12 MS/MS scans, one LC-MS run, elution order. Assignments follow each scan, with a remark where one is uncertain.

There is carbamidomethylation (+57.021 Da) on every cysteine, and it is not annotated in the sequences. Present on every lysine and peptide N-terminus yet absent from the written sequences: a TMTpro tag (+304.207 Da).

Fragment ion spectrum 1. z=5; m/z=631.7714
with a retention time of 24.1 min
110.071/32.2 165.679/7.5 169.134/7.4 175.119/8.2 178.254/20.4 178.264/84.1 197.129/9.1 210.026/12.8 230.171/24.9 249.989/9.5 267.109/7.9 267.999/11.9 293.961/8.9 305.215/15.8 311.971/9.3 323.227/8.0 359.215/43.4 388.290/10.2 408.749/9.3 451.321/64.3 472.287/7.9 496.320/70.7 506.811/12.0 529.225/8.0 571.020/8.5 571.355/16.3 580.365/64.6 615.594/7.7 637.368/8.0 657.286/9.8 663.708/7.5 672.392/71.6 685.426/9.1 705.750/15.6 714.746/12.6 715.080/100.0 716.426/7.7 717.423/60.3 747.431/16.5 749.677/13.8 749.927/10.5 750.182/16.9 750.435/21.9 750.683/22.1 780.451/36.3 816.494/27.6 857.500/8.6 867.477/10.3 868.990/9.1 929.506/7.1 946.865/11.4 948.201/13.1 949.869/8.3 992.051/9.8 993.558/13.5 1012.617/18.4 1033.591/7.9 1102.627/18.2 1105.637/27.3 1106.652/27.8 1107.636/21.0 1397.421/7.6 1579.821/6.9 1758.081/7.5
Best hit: TESKKPQSSEQPVVHEK, very likely, 95%
Bond coverage: 9 of 16
Protein: Calpastatin (Cast, P51125)
Residues: 113-129
Labelled peaks: {"110.07": "imm H", "169.13": "int(PV-CO)", "197.13": "int(PV)", "267.11": "int(HE)", "305.22": "intact tag", "359.22": "y3^2", "408.75": "y4^2", "451.32": "y1", "496.32": "b5^3", "506.81": "y6^2", "529.23": "int(PQSSE)", "571.36": "b7^3", "580.37": "y2", "657.29": "int(PQSSEQ)", "672.39": "b10^3", "715.08": "b11^3", "717.42": "y3", "747.43": "b12^3", "780.45": "b13^3", "816.49": "y4", "1012.62": "y6"}

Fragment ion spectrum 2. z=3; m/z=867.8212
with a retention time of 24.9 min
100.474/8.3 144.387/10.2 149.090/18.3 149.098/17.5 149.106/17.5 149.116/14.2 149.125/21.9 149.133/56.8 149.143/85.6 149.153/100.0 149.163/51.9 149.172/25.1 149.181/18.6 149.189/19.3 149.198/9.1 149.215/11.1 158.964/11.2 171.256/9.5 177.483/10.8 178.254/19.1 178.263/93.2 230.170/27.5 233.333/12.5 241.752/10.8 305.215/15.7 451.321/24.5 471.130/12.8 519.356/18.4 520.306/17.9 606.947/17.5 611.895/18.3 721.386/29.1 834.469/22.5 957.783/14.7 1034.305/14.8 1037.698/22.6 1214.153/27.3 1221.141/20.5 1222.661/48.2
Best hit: SQGSGLSSGGAGEGQGPKK, very likely, 90%
Bond coverage: 6 of 18
Protein: Bifunctional glutamate/proline--tRNA ligase (Eprs1, Q8CGC7)
Residues: 992-1010
Labelled peaks: {"305.22": "intact tag", "451.32": "y1", "519.36": "y4^2", "520.31": "b2", "611.90": "y6^2", "721.39": "b5", "834.47": "b6", "1037.70": "y4"}

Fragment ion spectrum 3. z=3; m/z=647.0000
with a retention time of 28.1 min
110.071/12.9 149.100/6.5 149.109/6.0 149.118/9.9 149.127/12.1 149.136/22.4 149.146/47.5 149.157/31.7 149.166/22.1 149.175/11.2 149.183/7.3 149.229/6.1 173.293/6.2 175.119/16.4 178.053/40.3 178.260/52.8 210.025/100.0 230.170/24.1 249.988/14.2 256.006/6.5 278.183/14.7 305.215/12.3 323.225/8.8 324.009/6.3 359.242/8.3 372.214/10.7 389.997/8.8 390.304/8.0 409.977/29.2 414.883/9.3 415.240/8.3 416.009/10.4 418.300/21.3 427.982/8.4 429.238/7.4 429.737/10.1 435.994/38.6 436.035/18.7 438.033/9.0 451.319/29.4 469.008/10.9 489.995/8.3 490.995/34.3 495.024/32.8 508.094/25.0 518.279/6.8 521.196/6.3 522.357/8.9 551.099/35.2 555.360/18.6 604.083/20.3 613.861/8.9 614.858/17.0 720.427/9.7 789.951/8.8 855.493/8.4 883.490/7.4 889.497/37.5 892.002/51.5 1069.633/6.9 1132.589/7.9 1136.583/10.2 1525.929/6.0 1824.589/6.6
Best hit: unidentified

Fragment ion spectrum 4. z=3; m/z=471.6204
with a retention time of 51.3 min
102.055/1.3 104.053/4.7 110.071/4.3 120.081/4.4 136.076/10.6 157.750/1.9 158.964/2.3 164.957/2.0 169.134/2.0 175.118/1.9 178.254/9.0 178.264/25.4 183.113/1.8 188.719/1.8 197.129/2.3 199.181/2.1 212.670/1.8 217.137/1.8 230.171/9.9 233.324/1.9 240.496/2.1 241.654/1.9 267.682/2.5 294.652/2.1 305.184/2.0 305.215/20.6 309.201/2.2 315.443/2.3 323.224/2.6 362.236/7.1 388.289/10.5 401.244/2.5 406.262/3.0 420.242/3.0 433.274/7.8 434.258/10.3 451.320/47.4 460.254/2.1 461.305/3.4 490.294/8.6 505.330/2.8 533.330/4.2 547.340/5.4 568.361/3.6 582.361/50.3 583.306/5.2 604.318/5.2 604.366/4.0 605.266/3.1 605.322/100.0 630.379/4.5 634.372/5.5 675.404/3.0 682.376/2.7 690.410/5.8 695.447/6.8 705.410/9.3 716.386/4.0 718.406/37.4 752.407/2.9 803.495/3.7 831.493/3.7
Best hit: GQDLIMK, very likely, 90%
Bond coverage: 6 of 6
Protein: DnaJ homolog subfamily A member 4 (Dnaja4, Q9JMC3)
Residues: 256-262
Labelled peaks: {"104.05": "imm M", "305.22": "intact tag", "362.24": "b1", "451.32": "y1", "490.29": "b2", "582.36": "y2", "605.32": "b3", "690.41": "a4", "695.45": "y3", "718.41": "b4", "803.50": "a5", "831.49": "b5"}

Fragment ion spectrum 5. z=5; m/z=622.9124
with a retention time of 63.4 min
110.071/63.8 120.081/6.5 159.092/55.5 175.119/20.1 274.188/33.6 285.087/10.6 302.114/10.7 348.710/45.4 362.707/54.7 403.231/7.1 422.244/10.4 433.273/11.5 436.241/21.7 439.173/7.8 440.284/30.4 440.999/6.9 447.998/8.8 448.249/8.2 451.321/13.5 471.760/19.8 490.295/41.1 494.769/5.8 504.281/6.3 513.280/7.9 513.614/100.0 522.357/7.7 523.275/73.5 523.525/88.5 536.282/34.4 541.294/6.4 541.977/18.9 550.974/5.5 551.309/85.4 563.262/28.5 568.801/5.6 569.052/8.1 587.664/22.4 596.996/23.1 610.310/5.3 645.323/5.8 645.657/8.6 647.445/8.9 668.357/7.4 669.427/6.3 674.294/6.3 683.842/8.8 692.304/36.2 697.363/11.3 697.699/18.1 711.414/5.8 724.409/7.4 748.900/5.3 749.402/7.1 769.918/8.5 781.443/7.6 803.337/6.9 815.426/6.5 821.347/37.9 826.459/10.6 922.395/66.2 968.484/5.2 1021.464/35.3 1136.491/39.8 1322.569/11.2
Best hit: no peptide assigned

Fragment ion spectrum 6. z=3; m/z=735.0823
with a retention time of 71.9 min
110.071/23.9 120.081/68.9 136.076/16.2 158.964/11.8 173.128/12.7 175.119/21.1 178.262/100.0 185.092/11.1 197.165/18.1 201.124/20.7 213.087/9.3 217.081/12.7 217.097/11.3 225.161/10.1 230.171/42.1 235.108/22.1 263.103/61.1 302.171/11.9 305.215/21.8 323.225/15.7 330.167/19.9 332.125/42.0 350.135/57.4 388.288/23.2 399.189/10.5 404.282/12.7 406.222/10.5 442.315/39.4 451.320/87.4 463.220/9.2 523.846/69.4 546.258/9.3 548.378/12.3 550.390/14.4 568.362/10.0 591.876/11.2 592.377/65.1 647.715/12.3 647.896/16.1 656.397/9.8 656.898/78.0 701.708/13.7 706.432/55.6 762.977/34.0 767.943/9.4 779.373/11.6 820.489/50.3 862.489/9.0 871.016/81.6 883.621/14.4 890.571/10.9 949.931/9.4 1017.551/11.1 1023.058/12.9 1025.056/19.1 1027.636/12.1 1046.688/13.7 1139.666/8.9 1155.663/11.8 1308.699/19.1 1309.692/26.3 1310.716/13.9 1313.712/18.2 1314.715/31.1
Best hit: not identified

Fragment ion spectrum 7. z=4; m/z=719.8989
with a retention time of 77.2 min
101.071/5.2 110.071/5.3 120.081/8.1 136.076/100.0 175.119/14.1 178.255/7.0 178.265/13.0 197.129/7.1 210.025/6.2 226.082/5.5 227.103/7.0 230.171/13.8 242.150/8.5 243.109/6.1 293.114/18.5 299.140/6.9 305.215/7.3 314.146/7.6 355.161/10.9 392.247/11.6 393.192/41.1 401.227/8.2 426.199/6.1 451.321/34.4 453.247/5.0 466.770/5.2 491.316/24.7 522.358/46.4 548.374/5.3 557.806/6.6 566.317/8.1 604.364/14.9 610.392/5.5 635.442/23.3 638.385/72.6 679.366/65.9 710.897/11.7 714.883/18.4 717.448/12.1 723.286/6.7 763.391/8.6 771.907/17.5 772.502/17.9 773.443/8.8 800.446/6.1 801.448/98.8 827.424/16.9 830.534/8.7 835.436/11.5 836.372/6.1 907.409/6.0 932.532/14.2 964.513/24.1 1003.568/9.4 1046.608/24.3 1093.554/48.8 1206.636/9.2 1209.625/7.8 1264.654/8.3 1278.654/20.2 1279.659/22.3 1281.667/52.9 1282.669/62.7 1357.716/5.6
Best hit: not identified

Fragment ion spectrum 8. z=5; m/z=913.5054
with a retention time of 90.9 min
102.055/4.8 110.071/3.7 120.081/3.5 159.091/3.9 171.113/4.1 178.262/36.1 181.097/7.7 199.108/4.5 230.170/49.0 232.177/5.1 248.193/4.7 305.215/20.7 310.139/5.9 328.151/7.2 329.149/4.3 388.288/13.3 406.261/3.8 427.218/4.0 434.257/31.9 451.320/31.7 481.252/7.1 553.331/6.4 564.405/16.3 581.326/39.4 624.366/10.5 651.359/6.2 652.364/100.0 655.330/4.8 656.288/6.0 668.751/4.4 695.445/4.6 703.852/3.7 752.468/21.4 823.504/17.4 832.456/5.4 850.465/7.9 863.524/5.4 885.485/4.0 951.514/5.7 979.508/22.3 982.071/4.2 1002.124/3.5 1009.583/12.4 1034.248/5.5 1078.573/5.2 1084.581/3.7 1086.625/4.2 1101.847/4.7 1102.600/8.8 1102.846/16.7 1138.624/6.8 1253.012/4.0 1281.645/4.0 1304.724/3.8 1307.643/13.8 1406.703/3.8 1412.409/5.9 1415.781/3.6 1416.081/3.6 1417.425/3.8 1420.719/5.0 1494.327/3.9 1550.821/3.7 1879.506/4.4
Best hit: none found

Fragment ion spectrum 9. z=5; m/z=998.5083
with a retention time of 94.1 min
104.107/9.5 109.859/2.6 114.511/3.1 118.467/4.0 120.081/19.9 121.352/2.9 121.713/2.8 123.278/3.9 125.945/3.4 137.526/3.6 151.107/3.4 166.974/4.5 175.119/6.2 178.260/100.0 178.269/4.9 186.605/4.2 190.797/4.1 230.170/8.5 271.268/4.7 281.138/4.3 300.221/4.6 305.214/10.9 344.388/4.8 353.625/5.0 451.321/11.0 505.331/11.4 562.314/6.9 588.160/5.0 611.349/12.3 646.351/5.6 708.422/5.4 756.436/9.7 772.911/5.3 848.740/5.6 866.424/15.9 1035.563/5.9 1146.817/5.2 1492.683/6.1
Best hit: not identified

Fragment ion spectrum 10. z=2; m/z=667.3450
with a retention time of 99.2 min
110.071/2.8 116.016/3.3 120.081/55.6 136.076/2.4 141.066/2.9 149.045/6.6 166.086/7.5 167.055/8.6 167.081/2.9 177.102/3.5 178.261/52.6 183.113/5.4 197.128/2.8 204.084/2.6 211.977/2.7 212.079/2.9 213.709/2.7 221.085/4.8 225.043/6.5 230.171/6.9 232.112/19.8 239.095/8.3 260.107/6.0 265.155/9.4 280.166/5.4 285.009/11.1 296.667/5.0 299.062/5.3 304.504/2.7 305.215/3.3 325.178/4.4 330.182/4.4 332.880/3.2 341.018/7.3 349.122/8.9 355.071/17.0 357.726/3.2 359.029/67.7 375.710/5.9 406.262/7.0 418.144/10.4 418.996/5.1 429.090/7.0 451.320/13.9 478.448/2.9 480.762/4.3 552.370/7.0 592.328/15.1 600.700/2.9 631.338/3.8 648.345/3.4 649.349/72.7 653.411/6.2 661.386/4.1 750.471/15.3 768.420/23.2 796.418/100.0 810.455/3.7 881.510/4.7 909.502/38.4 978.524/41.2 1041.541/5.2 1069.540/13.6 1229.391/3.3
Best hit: unassigned

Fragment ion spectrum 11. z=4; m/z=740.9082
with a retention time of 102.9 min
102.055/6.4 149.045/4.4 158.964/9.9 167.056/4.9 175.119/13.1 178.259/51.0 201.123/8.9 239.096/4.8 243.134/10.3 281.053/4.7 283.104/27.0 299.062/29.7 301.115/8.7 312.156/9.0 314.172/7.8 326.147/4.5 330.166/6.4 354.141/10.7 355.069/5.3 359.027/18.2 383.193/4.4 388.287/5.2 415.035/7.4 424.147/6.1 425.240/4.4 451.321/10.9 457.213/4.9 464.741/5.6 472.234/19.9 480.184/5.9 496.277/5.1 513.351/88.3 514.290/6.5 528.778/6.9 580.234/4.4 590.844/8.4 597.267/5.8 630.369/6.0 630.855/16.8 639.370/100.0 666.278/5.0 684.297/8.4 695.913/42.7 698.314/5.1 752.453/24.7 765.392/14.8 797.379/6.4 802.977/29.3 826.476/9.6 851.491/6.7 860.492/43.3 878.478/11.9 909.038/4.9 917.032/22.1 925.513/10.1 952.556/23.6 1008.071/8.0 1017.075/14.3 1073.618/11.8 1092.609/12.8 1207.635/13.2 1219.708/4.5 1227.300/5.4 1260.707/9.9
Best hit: no reliable match

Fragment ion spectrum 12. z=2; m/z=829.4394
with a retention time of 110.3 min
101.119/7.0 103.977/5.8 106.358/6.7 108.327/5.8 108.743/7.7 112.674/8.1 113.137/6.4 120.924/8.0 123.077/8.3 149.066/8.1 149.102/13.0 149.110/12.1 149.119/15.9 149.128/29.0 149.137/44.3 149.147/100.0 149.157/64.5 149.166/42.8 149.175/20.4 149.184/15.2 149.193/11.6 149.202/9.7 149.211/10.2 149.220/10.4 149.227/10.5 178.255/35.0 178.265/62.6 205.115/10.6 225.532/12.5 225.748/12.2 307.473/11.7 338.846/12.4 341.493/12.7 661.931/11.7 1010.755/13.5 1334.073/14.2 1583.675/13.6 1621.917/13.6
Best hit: no reliable match

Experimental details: Material from Mus musculus was analysed. Recorded for this sample: material: heart. Proteins were subjected to digestion with trypsin. Instrument and fragmentation method: Orbitrap Fusion Lumos, HCD.